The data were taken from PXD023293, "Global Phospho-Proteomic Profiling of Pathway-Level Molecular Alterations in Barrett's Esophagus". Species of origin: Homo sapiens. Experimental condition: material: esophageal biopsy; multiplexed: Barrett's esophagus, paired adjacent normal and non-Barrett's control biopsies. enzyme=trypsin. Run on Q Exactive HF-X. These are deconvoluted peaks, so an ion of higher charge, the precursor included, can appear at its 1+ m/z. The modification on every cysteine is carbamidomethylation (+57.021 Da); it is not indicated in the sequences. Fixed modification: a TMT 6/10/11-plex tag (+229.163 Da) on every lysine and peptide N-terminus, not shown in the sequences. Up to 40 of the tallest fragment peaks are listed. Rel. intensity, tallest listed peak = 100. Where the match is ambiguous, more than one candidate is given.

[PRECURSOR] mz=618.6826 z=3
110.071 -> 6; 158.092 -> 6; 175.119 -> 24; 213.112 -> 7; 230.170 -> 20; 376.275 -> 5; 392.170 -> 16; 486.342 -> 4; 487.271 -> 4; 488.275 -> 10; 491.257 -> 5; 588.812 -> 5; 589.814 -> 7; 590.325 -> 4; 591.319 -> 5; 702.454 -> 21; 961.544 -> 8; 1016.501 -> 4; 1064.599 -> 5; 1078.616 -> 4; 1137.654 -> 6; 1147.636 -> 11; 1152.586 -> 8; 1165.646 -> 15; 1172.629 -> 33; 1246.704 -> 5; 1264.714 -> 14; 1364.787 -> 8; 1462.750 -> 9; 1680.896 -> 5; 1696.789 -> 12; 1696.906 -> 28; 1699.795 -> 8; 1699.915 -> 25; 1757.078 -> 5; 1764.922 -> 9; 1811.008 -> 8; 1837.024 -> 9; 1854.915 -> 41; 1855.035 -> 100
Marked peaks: 175.119 = y1 +R | 491.257 = y4 +STQ | 590.325 = y5 +V | 1152.586 = y11 | 702.454 = b2 +KD | 1064.599 = b6 | 1165.646 = b7 +T | 1264.714 = b8 +V | 158.092 = y1-NH3 | 1147.636 = b7-H2O | 1246.704 = b8-H2O | 1137.654 = a7 | 230.170 = intact tag
Sequences that fit:
#1 KDTSSSTVVSTQR (0.99)
Explained intensity: 27% | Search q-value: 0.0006 | From protein: Cytotoxic granule associated RNA binding protein TIA1 (TIA1, P31483)